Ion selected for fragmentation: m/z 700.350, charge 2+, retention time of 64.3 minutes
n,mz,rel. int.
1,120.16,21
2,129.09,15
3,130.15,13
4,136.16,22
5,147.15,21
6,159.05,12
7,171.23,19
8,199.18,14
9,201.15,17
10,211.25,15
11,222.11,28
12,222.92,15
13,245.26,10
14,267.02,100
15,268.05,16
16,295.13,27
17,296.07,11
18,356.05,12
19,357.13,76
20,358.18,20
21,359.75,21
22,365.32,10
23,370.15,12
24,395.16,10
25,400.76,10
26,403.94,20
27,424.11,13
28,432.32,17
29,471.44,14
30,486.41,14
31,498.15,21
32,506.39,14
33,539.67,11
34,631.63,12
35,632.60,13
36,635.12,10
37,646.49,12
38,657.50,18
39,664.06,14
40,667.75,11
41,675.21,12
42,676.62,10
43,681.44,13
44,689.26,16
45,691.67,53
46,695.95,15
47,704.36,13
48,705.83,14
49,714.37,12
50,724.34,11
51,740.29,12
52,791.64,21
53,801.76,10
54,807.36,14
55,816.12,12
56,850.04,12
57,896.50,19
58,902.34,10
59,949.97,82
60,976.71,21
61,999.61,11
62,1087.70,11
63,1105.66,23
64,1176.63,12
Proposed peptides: {"MYEGQSSFLPLK": "secure, 99%"}
Modifications: none | Chemical formula: C64H98N14O19S | Theoretical neutral mass: 1398.6853 Da | Intensity explained: 38% | Backbone bonds with an ion: 7 of 11 | From protein: Protein translocase subunit SecY (secY, A0A1S1P9L0) | Species: Methylorubrum extorquens | Measured neutral mass: 1398.685 Da | Stretches of unproven order: G4-Q5, S7-L9, P10-L11
Fragment matches:
120.16: F immonium
129.09: y1-H2O
136.16: Y immonium
147.15: y1
267.02: a2
295.13: b2
357.13: y3
358.18: y3 iso1
424.11: b3
635.12: y11++
691.67: parent-H2O++
704.36: y6
791.64: y7
976.71: y9
1105.66: y10

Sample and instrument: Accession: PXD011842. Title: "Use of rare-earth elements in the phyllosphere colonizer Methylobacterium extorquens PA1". Taxon: Methylorubrum extorquens PA1. Experimental condition: strain: PA1; material: bacterial cells. The peptides come from proteins digested with trypsin. The instrument in this experiment was Orbitrap Fusion; ions were fragmented by HCD. Fragments were measured at unit resolution, so match them within 0.5 m/z.